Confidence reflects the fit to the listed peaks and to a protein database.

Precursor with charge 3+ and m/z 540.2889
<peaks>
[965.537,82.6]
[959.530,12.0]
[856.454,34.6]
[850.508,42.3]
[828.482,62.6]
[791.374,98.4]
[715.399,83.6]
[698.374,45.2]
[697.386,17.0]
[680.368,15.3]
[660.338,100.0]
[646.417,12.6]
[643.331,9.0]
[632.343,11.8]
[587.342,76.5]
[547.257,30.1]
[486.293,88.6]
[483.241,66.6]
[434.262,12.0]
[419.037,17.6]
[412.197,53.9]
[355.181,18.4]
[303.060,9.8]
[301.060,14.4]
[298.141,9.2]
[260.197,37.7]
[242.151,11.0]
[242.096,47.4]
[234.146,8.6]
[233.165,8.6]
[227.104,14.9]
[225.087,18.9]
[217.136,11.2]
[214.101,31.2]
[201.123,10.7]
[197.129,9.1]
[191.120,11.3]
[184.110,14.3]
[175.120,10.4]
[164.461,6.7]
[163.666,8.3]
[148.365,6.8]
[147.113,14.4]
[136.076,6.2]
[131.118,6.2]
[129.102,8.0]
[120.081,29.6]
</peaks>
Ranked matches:
1) SKAEMLMIQTPEIK | confident
Modified residues: none
Elemental formula: C70H123N17O22S2
Mass error: -1.3 ppm
Share of listed intensity explained: 53%
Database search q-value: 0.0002
Residues whose order the peaks leave open: S1-M5, P11-E12
Annotation: 660.34 [b6], 791.37 [b7], 486.29 [y4], 715.40 [y6], 587.34 [y5], 828.48 [y7], 698.37 [y6-17], 260.20 [y2], 547.26 [b5], 697.39 [y6-18], 227.10 [internal-PE], 147.11 [y1], 959.53 [y8], 632.34 [a6], 242.15 [internal-IQ], 129.10 [y1-18]

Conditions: The study covers Spodoptera frugiperda and Trichoplusia ni. Conditions of this sample: strain: High Five; material: cells; extract: tryptic peptides, high pH reversed-phase prefractionated; method: MaxQuant Andromeda peak list, HCD FTMS. The digest was prepared with trypsin. Peaks come from MaxQuant's processed lists, in which most multiply charged fragments are given as 1+.